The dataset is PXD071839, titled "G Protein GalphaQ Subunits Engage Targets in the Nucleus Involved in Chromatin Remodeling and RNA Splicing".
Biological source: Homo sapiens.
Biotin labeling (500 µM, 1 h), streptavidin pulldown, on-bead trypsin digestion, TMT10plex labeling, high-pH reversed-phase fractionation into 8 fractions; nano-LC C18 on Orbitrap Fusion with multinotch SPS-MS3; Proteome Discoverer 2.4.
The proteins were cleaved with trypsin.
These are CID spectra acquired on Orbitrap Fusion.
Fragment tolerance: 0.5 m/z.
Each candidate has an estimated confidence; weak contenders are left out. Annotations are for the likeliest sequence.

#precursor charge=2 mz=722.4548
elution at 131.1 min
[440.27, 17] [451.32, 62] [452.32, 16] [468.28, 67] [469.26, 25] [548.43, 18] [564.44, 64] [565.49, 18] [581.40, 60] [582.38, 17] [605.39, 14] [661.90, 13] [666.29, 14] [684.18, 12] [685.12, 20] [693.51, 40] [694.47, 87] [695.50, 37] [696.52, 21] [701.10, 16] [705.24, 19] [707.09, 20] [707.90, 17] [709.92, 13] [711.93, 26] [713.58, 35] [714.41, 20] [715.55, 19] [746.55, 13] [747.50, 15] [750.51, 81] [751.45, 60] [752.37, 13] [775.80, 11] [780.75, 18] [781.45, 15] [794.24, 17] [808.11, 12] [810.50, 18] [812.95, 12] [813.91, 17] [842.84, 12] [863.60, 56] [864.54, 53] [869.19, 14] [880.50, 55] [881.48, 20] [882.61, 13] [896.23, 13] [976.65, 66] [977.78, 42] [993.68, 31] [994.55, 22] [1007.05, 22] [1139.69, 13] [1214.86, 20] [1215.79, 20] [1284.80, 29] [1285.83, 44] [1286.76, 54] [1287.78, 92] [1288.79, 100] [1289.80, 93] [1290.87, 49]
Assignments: y1 +K(+304.21) at 451.32 | y2 +L at 564.44 | y3 +E at 693.51 | y4 +G at 750.51 | y5 +L at 863.60 | y6 +L at 976.65 | b1 +(+304.21)-Y at 468.28 | b2 +L at 581.40 | b3 +L at 694.47 | b5 +GE at 880.50 | b6 +L at 993.68 | a1 at 440.27 | parent-H2O 2+ at 713.58 | y1 iso1 at 452.32 | b1 iso1 at 469.26 | y2 iso1 at 565.49 | b2 iso1 at 582.38 | b3 iso1 at 695.50 | b5 iso1 at 881.48 | y6 iso1 at 977.78 | b6 iso1 at 994.55
Rank 1: (+304.21)-YLLGELK(+304.21) (high)
Modifications: a TMTpro tag on the N-terminus and a TMTpro tag on K7
Precursor error: -3.0 ppm
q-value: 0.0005
Order not fixed by the main ion series: none